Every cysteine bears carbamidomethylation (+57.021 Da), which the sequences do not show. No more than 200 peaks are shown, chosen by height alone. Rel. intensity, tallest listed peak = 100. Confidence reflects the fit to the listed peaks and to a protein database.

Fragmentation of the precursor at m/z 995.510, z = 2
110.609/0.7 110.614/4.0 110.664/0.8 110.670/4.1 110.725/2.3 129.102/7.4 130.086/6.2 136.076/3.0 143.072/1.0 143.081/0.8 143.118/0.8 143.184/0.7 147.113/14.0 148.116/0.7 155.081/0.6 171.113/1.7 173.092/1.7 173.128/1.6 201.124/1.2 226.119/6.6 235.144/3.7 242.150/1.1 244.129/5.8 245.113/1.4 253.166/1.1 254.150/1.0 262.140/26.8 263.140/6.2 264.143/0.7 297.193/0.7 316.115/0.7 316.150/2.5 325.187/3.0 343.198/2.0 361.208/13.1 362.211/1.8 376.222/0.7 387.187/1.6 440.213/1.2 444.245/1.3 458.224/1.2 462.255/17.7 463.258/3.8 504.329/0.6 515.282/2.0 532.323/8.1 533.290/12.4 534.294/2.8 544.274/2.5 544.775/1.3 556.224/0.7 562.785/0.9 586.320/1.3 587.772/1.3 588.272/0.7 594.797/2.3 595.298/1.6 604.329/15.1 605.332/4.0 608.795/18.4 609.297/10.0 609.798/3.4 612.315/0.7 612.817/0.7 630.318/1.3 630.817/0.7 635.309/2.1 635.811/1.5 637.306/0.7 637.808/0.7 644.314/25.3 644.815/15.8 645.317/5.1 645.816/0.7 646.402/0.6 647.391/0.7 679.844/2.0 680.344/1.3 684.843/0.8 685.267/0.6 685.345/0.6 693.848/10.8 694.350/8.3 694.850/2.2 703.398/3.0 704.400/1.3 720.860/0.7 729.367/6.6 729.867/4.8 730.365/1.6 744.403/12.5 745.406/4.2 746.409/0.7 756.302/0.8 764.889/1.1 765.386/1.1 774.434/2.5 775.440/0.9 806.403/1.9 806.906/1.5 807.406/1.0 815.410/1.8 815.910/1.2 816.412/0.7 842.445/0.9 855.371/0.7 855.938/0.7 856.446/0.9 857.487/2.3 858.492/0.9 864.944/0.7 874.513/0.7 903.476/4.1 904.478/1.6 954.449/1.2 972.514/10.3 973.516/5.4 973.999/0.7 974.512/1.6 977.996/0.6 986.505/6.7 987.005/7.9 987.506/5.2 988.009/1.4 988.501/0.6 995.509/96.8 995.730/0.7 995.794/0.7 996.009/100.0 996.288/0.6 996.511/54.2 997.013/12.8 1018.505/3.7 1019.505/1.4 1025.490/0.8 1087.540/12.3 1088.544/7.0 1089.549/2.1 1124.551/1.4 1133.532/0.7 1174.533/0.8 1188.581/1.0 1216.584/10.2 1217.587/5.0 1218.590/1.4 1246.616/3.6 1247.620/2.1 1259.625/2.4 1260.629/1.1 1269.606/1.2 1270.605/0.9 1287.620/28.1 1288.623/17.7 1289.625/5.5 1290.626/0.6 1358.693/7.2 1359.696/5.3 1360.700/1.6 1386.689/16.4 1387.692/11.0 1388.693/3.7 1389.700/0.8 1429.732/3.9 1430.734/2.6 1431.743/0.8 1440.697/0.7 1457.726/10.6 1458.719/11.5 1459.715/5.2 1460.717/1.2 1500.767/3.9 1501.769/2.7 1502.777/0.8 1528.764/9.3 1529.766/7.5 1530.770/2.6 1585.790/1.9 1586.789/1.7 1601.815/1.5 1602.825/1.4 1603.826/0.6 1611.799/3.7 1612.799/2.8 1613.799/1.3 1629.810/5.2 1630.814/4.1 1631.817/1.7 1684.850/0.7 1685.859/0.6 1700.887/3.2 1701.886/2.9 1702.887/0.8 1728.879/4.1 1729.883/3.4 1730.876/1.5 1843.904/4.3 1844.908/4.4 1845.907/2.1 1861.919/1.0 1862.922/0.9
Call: YVIRPDLDDEAVAATVDK [99%]
PTMs: none
Formula: C87H140N22O31
Calculated mass: 1989.0055 Da
Matched intensity: 94%
Bonds covered: 14 of 17
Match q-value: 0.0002
Measured neutral mass: 1989.005 Da
Peptide ends: one end was not made by the enzyme
Stretches of unproven order: Y1-I3, P5-D6
Annotated peaks:
- 129.102: y1-H2O
- 130.086: y1-NH3
- 136.076: imm(Y)
- 143.081: int. AA
- 143.118: int. AV-CO
- 147.113: y1
- 148.116: y1 iso1
- 155.081: int. AT-H2O
- 171.113: int. AV
- 173.092: int. AT
- 173.128: int. TV-CO
- 201.124: int. TV
- 235.144: a2
- 242.150: int. AVA
- 244.129: y2-H2O
- 245.113: y2-NH3
- 262.140: y2
- 263.140: y2 iso1
- 264.143: y2 iso2
- 316.115: int. DEA
- 316.150: int. TVD
- 343.198: y3-H2O
- 361.208: y3
- 362.211: y3 iso1
- 376.222: b3
- 387.187: int. ATVD
- 444.245: y4-H2O
- 462.255: y4
- 463.258: y4 iso1
- 504.329: a4
- 515.282: y5-H2O
- 532.323: b4
- 533.290: y5
- 534.294: y5 iso1
- 544.274: b9++
- 544.775: b9++ iso1
- 556.224: int. PDLDD
- 586.320: y6-H2O
- 604.329: y6
- 605.332: y6 iso1
- 608.795: b10++
- 609.297: b10++ iso1
- 609.798: b10++ iso2
- 635.309: b11-H2O++
- 635.811: b11-H2O++ iso1
- 644.314: b11++
- 644.815: b11++ iso1
- 645.317: b11++ iso2
- 645.816: b11++ iso3
- 684.843: b12-H2O++
- 685.267: int. PDLDDE
- 685.345: b12-H2O++ iso1
- 693.848: b12++
- 694.350: b12++ iso1
- 694.850: b12++ iso2
- 703.398: y7
- 704.400: y7 iso1
- 720.860: b13-NH3++
- 729.367: b13++
- 729.867: b13++ iso1
- 730.365: b13++ iso2
- 744.403: b6
- 745.406: b6 iso1
- 746.409: b6 iso2
- 764.889: b14++
- 765.386: b14++ iso1
- 774.434: y8
- 775.440: y8 iso1
- 806.403: b15-H2O++
- 806.906: b15-H2O++ iso1
- 807.406: b15-H2O++ iso2
- 815.410: b15++
- 815.910: b15++ iso1
- 816.412: b15++ iso2
- 855.938: b16-H2O++
- 856.446: b16-H2O++ iso1
- 857.487: b7
- 858.492: b7 iso1
- 864.944: b16++
- 903.476: y9
- 904.478: y9 iso1
- 972.514: b8
- 973.516: b8 iso1
- 974.512: b8 iso2
- 986.505: parent-H2O++
- 987.005: parent-H2O++ iso1
- 987.506: parent-H2O++ iso2
- 988.009: parent-H2O++ iso3
- 995.509: parent++
- 996.009: parent++ iso1
- 996.511: parent++ iso2
- 997.013: parent++ iso3
- 1018.505: y10
- 1019.505: y10 iso1
- 1087.540: b9
- 1088.544: b9 iso1
- 1089.549: b9 iso2
- 1133.532: y11
- 1188.581: a10
- 1216.584: b10
- 1217.587: b10 iso1
- 1218.590: b10 iso2
- 1246.616: y12
- 1247.620: y12 iso1
- 1259.625: a11
- 1260.629: a11 iso1
- 1269.606: b11-H2O
- 1270.605: b11-H2O iso1
- 1287.620: b11
- 1288.623: b11 iso1
- 1289.625: b11 iso2
- 1290.626: b11 iso3
- 1358.693: a12
- 1359.696: a12 iso1
- 1360.700: a12 iso2
- 1386.689: b12
- 1387.692: b12 iso1
- 1388.693: b12 iso2
- 1389.700: b12 iso3
- 1429.732: a13
- 1430.734: a13 iso1
- 1431.743: a13 iso2
- 1440.697: b13-NH3
- 1457.726: b13
- 1458.719: b13 iso1
- 1459.715: b13 iso2
- 1460.717: b13 iso3
- 1500.767: a14
- 1501.769: a14 iso1
- 1502.777: a14 iso2
- 1528.764: b14
- 1529.766: b14 iso1
- 1530.770: b14 iso2
- 1601.815: a15
- 1602.825: a15 iso1
- 1603.826: a15 iso2
- 1611.799: b15-H2O
- 1612.799: b15-H2O iso1
- 1613.799: b15-H2O iso2
- 1629.810: b15
- 1630.814: b15 iso1
- 1631.817: b15 iso2
- 1700.887: a16
- 1701.886: a16 iso1
- 1702.887: a16 iso2
- 1728.879: b16
- 1729.883: b16 iso1
- 1730.876: b16 iso2
- 1843.904: b17
- 1844.908: b17 iso1
- 1845.907: b17 iso2

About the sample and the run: The protease used was trypsin. Mass spectrometer Orbitrap Exploris 480, fragmentation HCD.